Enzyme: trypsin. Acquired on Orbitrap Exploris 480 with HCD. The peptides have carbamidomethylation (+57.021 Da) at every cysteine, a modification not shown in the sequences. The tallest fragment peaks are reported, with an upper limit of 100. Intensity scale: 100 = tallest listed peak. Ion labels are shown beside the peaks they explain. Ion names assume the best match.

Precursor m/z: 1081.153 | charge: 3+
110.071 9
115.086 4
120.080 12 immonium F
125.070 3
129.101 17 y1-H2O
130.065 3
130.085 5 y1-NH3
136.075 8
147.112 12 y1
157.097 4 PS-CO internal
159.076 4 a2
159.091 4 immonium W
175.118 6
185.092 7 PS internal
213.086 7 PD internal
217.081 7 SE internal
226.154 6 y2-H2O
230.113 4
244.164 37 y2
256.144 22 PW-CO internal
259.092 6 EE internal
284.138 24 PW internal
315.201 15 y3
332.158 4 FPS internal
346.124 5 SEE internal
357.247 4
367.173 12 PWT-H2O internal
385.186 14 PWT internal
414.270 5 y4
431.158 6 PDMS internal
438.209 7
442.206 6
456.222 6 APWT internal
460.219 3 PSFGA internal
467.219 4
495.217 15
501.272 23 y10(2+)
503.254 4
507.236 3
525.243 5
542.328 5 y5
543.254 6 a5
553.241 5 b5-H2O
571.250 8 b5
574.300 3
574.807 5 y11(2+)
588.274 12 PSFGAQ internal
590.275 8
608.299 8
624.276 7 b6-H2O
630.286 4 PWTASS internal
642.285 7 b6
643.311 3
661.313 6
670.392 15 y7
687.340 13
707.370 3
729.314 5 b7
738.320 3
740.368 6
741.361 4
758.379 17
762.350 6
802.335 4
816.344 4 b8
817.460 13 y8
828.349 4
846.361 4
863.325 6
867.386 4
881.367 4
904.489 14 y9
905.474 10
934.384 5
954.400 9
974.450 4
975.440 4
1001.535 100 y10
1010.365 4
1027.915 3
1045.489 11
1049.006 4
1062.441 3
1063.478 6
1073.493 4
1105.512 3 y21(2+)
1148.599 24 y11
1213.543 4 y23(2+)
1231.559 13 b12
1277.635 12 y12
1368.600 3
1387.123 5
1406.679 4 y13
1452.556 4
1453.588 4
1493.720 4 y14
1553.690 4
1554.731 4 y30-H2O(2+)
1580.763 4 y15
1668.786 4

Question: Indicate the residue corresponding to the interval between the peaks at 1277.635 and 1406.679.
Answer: A gap of 129.044 fits glutamate (E), residue mass 129.043.

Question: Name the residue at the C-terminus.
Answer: K (lysine).

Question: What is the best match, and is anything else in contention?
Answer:
  DAPWTASSSEKAPDMSSSEEFPSFGAQVAPK (99%)

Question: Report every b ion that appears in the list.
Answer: b5, b6, b7, b8 and b12.

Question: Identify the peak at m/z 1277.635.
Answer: The identity of the m/z 1277.635 peak is y12: the last 12 residues (EFPSFGAQVAPK), charge 1+.

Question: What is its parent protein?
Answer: Vigilin (HDLBP, Q00341), residues 1230 to 1260.

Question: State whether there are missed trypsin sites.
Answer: 1 skipped, after K11.